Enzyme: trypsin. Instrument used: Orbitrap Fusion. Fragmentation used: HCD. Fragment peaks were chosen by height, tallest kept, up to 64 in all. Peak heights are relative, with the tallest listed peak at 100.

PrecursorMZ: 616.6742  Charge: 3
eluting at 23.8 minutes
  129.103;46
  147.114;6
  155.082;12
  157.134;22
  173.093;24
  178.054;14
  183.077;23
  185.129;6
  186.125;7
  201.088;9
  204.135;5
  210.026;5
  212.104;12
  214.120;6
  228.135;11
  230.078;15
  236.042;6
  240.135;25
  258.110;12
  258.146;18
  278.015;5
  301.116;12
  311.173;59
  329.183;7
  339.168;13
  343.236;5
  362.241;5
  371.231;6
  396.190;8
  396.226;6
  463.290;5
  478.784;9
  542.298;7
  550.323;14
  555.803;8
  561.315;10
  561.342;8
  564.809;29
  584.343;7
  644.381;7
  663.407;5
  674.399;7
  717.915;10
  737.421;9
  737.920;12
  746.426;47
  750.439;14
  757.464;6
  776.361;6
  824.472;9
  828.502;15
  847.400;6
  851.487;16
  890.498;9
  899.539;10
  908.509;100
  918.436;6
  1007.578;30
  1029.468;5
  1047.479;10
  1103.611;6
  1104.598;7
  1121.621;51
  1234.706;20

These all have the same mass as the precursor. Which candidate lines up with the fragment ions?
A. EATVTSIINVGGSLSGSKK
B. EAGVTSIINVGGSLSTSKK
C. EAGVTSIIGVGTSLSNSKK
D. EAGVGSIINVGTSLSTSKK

Answer: D
b and y ions that find a matching peak: 4 for A, 10 for B, 6 for C and 18 for D.

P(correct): 0.99
What each peak is: {"147.114": "y1", "362.241": "y3", "463.290": "y4", "550.323": "y5", "663.407": "y6", "750.439": "y7", "851.487": "y8", "908.509": "y9", "1007.578": "y10", "1121.621": "y11", "561.315": "y11(2+)", "1234.706": "y12", "674.399": "y13(2+)", "717.915": "y14(2+)", "746.426": "y15(2+)", "824.472": "y17(2+)", "201.088": "b2", "258.110": "b3", "129.103": "y1-18", "890.498": "y9-18", "1103.611": "y11-18", "1104.598": "y11-17", "737.421": "y15-18(2+)", "737.920": "y15-17(2+)", "183.077": "b2-18", "339.168": "b4-18", "396.190": "b5-18", "173.093": "a2", "186.125": "internal NV-28", "214.120": "internal NV", "228.135": "internal IN", "240.135": "internal GSI-18", "258.146": "internal GSI", "371.231": "internal GSII"}